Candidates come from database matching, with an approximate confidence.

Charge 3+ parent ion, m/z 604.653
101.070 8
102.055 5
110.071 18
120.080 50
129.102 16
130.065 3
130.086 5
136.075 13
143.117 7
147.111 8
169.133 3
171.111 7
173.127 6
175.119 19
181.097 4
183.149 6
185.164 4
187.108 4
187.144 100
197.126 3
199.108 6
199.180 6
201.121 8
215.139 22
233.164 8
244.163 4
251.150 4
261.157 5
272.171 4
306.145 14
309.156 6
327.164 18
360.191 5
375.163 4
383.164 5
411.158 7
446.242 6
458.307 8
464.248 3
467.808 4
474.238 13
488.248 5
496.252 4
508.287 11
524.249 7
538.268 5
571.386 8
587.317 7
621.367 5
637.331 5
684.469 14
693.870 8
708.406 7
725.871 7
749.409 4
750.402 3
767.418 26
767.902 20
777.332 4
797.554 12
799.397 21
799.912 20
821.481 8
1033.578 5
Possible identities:
1. TLFNM[+15.9949]RPDISLFVSR - 99%
Mods: oxidation on M5; Calculated mass: 1810.9400 Da; Intensity explained: 39%; Neutral mass: 1810.937 Da
Fragment matches: {"a_2+": 187.144, "imm. F": 120.080, "b_2+": 215.139, "y_13++": 799.397, "y_1+": 175.119, "y_4+": 508.287, "y_7+": 821.481, "y_6+": 708.406, "y_12++": 725.871, "y_9+": 1033.578, "y_5+": 621.367, "b_2-H2O+": 197.126}

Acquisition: Sample organism: Arabidopsis thaliana. Sample details: strain: Col-0; material: seedling nuclei; time: 15-day-old seedlings; medium: MS medium with 1% sucrose; extract: nuclear protein extract. Digested with trypsin. The mass spectrometer was Q Exactive Plus.